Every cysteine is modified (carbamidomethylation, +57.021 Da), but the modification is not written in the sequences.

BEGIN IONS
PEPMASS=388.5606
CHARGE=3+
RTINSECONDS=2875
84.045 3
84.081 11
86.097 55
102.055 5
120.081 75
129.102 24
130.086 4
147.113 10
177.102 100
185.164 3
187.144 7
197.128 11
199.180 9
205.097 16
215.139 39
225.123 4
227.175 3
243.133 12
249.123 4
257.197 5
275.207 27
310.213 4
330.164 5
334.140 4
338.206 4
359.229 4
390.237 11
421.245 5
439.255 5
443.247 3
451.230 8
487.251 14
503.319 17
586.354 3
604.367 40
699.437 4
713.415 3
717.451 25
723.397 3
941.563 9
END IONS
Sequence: GFELLTLDKK
Confidence in the match: 99%
Other possibilities: none close
Formula: C54H90N12O16; Precursor error: +0.2 ppm; Matched intensity: 91%; Bond coverage: 8 of 9; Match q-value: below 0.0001; From protein: Rho1 guanine nucleotide exchange factor 3 (SMACR_05037, A0A8S9A251); Protein positions: 1569-1578
Ion assignments: {"177.102": "a2", "120.081": "immonium F", "86.097": "immonium L/I", "604.367": "y5", "215.139": "int(LT)", "275.207": "y2", "717.451": "y6", "129.102": "y1-H2O", "503.319": "y4", "205.097": "b2", "243.133": "int(EL)", "84.081": "immonium K-NH3", "390.237": "y3", "197.128": "int(LT-H2O)", "147.113": "y1", "941.563": "y8-H2O", "199.180": "int(LL-CO)", "187.144": "int(LT-CO)", "330.164": "int(TLD)", "102.055": "immonium E", "257.197": "y2-H2O", "359.229": "y6^2", "130.086": "y1-NH3", "699.437": "y6-H2O", "225.123": "int(EL-H2O)", "334.140": "b3", "443.247": "int(LTLD)", "586.354": "y5-H2O", "227.175": "int(LL)", "84.045": "immonium E-H2O"}

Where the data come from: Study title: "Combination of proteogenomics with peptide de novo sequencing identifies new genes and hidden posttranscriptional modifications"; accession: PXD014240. Sample: Sordaria macrospora. Experimental condition: strain: R19027 (wild type); genotype: wild type; genome: PRJNA391581; material: mycelium; time: 7 days; medium: BMM liquid medium; method: trypsin digestion, pH 8. Enzyme: trypsin.